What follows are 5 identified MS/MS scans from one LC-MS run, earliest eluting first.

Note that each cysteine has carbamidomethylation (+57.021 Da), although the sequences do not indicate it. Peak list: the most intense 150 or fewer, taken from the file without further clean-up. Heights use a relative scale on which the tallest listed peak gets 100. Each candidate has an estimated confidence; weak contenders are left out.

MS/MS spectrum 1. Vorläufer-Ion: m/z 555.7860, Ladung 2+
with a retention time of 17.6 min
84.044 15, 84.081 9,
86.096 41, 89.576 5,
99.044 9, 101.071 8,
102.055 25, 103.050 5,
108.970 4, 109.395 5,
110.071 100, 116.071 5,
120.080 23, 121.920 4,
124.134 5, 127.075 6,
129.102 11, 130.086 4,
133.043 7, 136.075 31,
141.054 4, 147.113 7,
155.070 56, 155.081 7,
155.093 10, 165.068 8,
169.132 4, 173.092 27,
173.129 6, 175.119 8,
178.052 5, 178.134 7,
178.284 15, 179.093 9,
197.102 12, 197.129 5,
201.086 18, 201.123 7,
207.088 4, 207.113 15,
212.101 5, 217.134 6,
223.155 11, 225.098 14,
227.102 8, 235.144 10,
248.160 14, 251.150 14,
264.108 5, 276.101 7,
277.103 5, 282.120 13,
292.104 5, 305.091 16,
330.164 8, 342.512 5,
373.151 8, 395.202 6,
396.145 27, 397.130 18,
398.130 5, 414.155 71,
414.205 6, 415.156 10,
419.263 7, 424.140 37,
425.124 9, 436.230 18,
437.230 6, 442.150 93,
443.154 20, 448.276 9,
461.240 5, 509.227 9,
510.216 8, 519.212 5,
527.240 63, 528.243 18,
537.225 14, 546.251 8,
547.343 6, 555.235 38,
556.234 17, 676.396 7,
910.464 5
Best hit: ATDFEVLSTK
Reliability: 90%
Elemental formula: C49H79N11O18
Error: -2.7 ppm
Backbone bonds with an ion: 5 of 9
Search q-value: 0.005
Protein match: Zinc finger protein 469 (ZNF469, Q96JG9)
Order not fixed by the main ion series: A1-T2, D3-E5, L7-S8
Peaks accounted for: 147.113 [y1 +K], 248.160 [y2 +T], 448.276 [y4 +LS], 547.343 [y5 +V], 173.092 [b2 +AT], 129.102 [y1-H2O], 130.086 [y1-NH3], 155.081 [b2-H2O], 84.044 [immonium E-H2O], 84.081 [immonium K-NH3], 86.096 [immonium L/I], 102.055 [immonium E], 120.080 [immonium F]

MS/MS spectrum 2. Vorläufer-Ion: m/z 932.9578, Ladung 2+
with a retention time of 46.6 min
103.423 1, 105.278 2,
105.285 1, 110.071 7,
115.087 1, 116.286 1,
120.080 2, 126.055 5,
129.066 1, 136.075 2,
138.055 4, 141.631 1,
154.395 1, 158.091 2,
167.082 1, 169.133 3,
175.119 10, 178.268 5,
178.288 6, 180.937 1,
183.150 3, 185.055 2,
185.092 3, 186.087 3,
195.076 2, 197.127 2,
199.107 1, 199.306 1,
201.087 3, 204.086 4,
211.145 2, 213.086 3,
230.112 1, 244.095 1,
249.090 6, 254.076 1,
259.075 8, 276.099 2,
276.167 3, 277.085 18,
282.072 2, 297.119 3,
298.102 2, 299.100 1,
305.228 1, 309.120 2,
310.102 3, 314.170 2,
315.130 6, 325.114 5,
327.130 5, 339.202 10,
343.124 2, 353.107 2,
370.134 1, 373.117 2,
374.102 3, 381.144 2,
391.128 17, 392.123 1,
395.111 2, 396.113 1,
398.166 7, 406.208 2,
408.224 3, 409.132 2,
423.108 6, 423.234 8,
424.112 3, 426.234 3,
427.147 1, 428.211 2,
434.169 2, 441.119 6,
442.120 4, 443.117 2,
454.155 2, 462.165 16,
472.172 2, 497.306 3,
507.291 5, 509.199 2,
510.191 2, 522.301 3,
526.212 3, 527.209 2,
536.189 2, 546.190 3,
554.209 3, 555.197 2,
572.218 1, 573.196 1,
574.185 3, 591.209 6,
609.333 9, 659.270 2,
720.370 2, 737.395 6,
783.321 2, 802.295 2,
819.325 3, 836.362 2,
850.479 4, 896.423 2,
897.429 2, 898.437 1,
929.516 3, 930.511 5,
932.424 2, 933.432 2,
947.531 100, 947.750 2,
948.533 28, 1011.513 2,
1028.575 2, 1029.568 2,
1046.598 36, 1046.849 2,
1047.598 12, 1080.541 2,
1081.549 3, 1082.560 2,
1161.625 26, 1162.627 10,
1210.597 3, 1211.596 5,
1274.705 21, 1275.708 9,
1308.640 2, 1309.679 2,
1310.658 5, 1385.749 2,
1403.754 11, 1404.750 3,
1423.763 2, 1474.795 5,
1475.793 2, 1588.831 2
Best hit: M(+15.99)ENAELDVPIQSVFTR
Reliability: 99%
Elemental formula: C80H129N21O28S
Error: -1.4 ppm
Backbone bonds with an ion: 14 of 15
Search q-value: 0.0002
Protein match: Thrombospondin-1 (THBS1, P07996)
Order not fixed by the main ion series: M1-E2
Peaks accounted for: 175.119 [y1 +R], 276.167 [y2 +T], 423.234 [y3 +F], 522.301 [y4 +V], 609.333 [y5 +S], 737.395 [y6 +Q], 850.479 [y7 +I], 947.531 [y8 +P], 1046.598 [y9 +V], 1161.625 [y10 +D], 1274.705 [y11 +L], 1403.754 [y12 +E], 1474.795 [y13 +A], 1588.831 [y14 +N], 277.085 [b2 +M(+15.99)E], 391.128 [b3 +N], 462.165 [b4 +A], 591.209 [b5 +E], 819.325 [b7 +LD], 158.091 [y1-NH3], 406.208 [y3-NH3], 720.370 [y6-NH3], 929.516 [y8-H2O], 930.511 [y8-NH3], 1029.568 [y9-NH3], 1385.749 [y12-H2O], 213.086 [b2-CH4SO], 259.075 [b2-H2O], 327.130 [b3-CH4SO], 373.117 [b3-H2O], 374.102 [b3-NH3], 398.166 [b4-CH4SO], 527.209 [b5-CH4SO], 573.196 [b5-H2O], 574.185 [b5-NH3], 802.295 [b7-NH3], 249.090 [a2], 434.169 [a4], 169.133 [VP-CO internal], 183.150 [PI-CO internal], 186.087 [NA internal], 197.127 [VP internal], 201.087 [AE internal], 211.145 [PI internal], 297.119 [ENA-H2O internal], 314.170 [AEL internal], 315.130 [ENA internal], 339.202 [PIQ internal], 426.234 [PIQS internal], 428.211 [NAEL internal], 120.080 [immonium F], 948.533 [y8 iso1], 1047.598 [y9 iso1], 1162.627 [y10 iso1], 1275.708 [y11 iso1], 1404.750 [y12 iso1], 1475.793 [y13 iso1]

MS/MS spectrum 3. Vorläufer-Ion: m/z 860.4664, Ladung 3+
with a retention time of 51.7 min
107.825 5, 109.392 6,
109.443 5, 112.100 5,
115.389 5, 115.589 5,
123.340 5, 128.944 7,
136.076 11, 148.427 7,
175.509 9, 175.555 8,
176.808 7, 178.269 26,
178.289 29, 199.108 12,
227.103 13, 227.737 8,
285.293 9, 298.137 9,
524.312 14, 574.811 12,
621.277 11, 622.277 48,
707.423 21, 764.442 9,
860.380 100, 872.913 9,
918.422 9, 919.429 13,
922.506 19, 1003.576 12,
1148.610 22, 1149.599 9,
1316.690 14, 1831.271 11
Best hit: LPELAPTAPLPYPAPEASGPPAVAPR
Reliability: 90%
Elemental formula: C120H187N29O34
Error: -0.8 ppm
Backbone bonds with an ion: 7 of 25
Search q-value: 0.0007
Protein match: Vacuolar protein sorting-associated protein 37B (VPS37B, Q9H9H4)
Order not fixed by the main ion series: L1-A5, P6-L10, P11-Y12, P13-A14, P15-E16, A17-S18, P20-R26
Peaks accounted for: 707.423 [y7], 764.442 [y8 +G], 922.506 [y10 +AS], 1148.610 [y12 +PE], 574.811 [y12(2+)], 1316.690 [y14 +PA], 524.312 [b5], 1003.576 [b10], 136.076 [immonium Y]

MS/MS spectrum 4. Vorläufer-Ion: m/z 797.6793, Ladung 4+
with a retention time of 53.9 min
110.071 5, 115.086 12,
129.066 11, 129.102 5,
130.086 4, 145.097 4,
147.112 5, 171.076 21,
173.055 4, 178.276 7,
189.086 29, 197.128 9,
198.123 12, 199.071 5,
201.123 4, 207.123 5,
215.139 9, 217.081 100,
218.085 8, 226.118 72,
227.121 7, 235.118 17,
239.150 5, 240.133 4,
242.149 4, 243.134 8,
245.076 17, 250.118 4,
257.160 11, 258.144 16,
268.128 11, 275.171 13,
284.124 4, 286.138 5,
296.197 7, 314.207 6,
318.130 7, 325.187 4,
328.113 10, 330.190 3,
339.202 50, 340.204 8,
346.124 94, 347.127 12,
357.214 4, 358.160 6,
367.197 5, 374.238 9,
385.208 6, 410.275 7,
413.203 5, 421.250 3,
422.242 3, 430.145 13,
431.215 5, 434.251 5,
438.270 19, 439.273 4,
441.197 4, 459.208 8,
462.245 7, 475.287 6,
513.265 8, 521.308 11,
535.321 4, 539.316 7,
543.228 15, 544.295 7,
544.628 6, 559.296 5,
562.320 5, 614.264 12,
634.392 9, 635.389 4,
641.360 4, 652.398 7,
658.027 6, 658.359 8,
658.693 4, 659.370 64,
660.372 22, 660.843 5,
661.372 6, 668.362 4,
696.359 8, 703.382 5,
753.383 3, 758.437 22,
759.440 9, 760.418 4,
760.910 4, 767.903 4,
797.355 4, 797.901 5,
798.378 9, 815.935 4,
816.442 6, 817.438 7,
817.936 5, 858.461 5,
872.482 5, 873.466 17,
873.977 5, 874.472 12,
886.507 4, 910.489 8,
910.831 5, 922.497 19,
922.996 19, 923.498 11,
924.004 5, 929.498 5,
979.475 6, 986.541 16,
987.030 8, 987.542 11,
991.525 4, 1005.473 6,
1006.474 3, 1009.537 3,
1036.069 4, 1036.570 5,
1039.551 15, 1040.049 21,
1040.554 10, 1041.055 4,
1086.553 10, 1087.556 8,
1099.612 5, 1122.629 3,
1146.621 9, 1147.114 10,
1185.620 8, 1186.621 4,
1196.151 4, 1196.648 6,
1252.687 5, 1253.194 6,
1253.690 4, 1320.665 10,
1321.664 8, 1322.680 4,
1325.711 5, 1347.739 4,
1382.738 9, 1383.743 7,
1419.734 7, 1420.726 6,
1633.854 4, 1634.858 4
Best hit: TDELPQLVTLPHPNLHGPEILDVPSTVQK
Reliability: 99%
Elemental formula: C143H231N37O45
Error: -1.4 ppm
Backbone bonds with an ion: 18 of 28
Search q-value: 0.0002
Protein match: Fibronectin (FN1, P02751)
Order not fixed by the main ion series: T1-D2, P5-Q6, T9-L10, P11-H12, P13-H16, G17-I20
Peaks accounted for: 147.112 [y1 +K], 275.171 [y2 +Q], 374.238 [y3 +V], 475.287 [y4 +T], 562.320 [y5 +S], 659.370 [y6 +P], 330.190 [y6(2+)], 758.437 [y7 +V], 873.466 [y8 +D], 986.541 [y9 +L], 1382.738 [y13], 922.497 [y17(2+)], 1039.551 [y19(2+) +PH], 1146.621 [y21(2+) +TL], 1196.151 [y22(2+) +V], 1252.687 [y23(2+) +L], 217.081 [b2 +TD], 346.124 [b3 +E], 459.208 [b4 +L], 129.102 [y1-H2O], 130.086 [y1-NH3], 257.160 [y2-H2O], 258.144 [y2-NH3], 357.214 [y3-NH3], 641.360 [y6-H2O], 199.071 [b2-H2O], 328.113 [b3-H2O], 441.197 [b4-H2O], 189.086 [a2], 318.130 [a3], 431.215 [a4], 197.128 [VP internal], 198.123 [PQ-CO internal], 201.123 [VT internal], 207.123 [PH-CO internal], 215.139 [TL internal], 226.118 [PQ internal], 235.118 [PH internal], 242.149 [QL internal], 243.134 [EL internal], 245.076 [DE internal], 268.128 [PST-H2O internal], 284.124 [GPE internal], 286.138 [PST internal], 296.197 [LVT-H2O internal], 314.207 [LVT internal], 325.187 [PNL internal], 339.202 [LPQ internal], 358.160 [DEL internal], 385.208 [VPST internal], 438.270 [PQLV internal], 462.245 [HPNL internal], 513.265 [PSTVQ internal], 539.316 [PQLVT internal], 559.296 [PHPNL internal], 652.398 [PQLVTL internal], 696.359 [PHPNLH internal], 110.071 [immonium H], 218.085 [b2 iso1], 227.121 [PQ internal iso1], 340.204 [LPQ internal iso1], 347.127 [b3 iso1], 439.273 [PQLV internal iso1], 660.372 [y6 iso1], 661.372 [y6 iso2], 759.440 [y7 iso1], 874.472 [y8 iso1], 922.996 [y17(2+) iso1], 923.498 [y17(2+) iso2], 924.004 [y17(2+) iso3], 987.542 [y9 iso1], 1040.049 [y19(2+) iso1], 1040.554 [y19(2+) iso2], 1041.055 [y19(2+) iso3], 1147.114 [y21(2+) iso1], 1196.648 [y22(2+) iso1], 1253.194 [y23(2+) iso1], 1253.690 [y23(2+) iso2], 1383.743 [y13 iso1]

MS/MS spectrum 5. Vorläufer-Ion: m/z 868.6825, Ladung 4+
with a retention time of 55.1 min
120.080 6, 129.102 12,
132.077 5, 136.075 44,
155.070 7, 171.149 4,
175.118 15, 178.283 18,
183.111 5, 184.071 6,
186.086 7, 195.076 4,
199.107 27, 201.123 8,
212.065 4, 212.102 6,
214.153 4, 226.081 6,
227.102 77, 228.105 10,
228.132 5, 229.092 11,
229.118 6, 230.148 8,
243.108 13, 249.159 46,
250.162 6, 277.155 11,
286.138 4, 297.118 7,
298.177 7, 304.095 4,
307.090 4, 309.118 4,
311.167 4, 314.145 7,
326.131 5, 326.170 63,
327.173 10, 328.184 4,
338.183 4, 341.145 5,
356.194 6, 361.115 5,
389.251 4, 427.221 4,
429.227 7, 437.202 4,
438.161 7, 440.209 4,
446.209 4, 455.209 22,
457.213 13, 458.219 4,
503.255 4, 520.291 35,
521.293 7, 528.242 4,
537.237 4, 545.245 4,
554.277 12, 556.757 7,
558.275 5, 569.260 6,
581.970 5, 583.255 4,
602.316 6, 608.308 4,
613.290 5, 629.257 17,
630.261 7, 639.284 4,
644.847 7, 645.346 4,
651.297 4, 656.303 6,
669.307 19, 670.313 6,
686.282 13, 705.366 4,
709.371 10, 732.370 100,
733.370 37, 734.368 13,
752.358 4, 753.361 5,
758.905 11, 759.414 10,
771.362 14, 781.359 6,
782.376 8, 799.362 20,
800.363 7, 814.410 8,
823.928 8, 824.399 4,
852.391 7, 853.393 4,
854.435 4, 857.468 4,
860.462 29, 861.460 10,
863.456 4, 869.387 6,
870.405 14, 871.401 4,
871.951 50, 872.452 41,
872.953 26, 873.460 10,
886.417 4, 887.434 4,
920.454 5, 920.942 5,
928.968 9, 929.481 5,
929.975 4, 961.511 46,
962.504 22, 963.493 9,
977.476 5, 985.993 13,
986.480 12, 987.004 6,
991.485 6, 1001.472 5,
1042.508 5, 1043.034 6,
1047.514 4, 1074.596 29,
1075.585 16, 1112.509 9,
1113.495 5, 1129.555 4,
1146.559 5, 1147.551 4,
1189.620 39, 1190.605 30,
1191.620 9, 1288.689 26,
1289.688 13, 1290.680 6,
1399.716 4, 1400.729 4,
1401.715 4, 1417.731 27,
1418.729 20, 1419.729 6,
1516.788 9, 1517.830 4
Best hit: YLPEVMGDGLANQINNPEVEVDITKPDMTIR
Reliability: 99%
Elemental formula: C150H243N39O51S2
Error: -1.5 ppm
Backbone bonds with an ion: 16 of 30
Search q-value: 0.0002
Protein match: Glypican-1 (GPC1, P35052)
Order not fixed by the main ion series: Y1-L2, P3-V5, M6-I14, P17-E18, P26-D27, T29-I30
Peaks accounted for: 175.118 [y1 +R], 389.251 [y3 +TI], 520.291 [y4 +M], 732.370 [y6 +PD], 860.462 [y7 +K], 961.511 [y8 +T], 1074.596 [y9 +I], 1189.620 [y10 +D], 1288.689 [y11 +V], 644.847 [y11(2+)], 1417.731 [y12 +E], 709.371 [y12(2+)], 1516.788 [y13 +V], 758.905 [y13(2+)], 871.951 [y15(2+) +PE], 928.968 [y16(2+) +N], 985.993 [y17(2+) +N], 277.155 [b2 +YL], 602.316 [b5 +PEV], 1399.716 [y12-H2O], 920.454 [y16-NH3(2+)], 977.476 [y17-NH3(2+)], 356.194 [b3-H2O], 249.159 [a2], 186.086 [AN internal], 199.107 [PE-CO internal], 201.123 [EV-CO internal], 212.102 [NP internal], 227.102 [PE internal], 228.132 [IN internal], 229.092 [NN internal], 229.118 [EV internal], 230.148 [TK internal], 243.108 [NQ internal], 286.138 [DGL internal], 304.095 [MGD internal], 314.145 [ANQ internal], 326.170 [PEV internal], 328.184 [VEV internal], 341.145 [NPE internal], 361.115 [MGDG internal], 440.209 [NPEV internal], 455.209 [PEVE internal], 457.213 [PEVM internal], 554.277 [PEVEV internal], 629.257 [PEVMGD internal], 669.307 [PEVEVD internal], 136.075 [immonium Y], 228.105 [PE internal iso1], 250.162 [a2 iso1], 327.173 [PEV internal iso1], 458.219 [PEVM internal iso1], 521.293 [y4 iso1], 630.261 [PEVMGD internal iso1], 645.346 [y11(2+) iso1], 670.313 [PEVEVD internal iso1], 733.370 [y6 iso1], 734.368 [y6 iso2], 759.414 [y13(2+) iso1], 861.460 [y7 iso1], 872.452 [y15(2+) iso1], 872.953 [y15(2+) iso2], 873.460 [y15(2+) iso3], 1289.688 [y11 iso1], 1400.729 [y12-H2O iso1], 1418.729 [y12 iso1], 1419.729 [y12 iso2]

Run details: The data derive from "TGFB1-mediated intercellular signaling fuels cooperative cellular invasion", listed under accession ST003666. The origin of the sample is Homo sapiens. Sample conditions: material: conditioned medium; strain: leader subpopulation. Protein cleavage by trypsin. The spectra come from Thermo Orbitrap Fusion Lumos Tribrid, and fragmentation was by HCD.